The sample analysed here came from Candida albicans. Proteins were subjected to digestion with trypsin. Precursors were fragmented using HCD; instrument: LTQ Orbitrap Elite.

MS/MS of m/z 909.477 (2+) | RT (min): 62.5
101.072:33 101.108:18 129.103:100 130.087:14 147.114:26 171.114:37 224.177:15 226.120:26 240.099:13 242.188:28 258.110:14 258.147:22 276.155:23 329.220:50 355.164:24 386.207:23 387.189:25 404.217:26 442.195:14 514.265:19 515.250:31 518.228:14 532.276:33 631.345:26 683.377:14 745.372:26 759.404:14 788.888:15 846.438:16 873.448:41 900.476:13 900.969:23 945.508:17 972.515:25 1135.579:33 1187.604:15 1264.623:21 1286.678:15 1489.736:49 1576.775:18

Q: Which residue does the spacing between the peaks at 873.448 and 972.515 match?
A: The peaks are 99.067 apart, matching valine (V) with residue mass 99.068.

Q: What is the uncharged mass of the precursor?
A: Using (m/z − 1.00728) × 2, the mass is 1816.939 Da.

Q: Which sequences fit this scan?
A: KLSPQEYVNQVQQEK [0.99]

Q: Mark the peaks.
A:
147.114  y1
276.155  y2
404.217  y3
532.276  y4
631.345  y5
759.404  y6
873.448  y7
972.515  y8
1135.579  y9
1264.623  y10
1489.736  y12
745.372  y12++
1576.775  y13
788.888  y13++
242.188  b2
329.220  b3
683.377  b6
846.438  b7
945.508  b8
1187.604  b10
1286.678  b11
129.103  y1-H2O
130.087  y1-NH3
258.147  y2-H2O
386.207  y3-H2O
387.189  y3-NH3
514.265  y4-H2O
515.250  y4-NH3
224.177  b2-H2O
101.108  a1
900.476  p-H2O++
900.969  p-NH3++
226.120  internal PQ
240.099  internal QE-H2O
258.110  internal QE
355.164  internal PQE
442.195  internal SPQE
518.228  internal PQEY
101.072  immonium Q

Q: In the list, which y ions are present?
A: y1, y2, y3, y4, y5, y6, y7, y8, y9, y10, y12 and y13.

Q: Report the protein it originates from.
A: Small ribosomal subunit protein uS10m (RSM10, Q5ADT9), residues 17 to 31.

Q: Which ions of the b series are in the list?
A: b2, b3, b6, b7, b8, b10 and b11.

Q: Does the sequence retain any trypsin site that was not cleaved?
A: Missed cleavage count: 1; located after K1.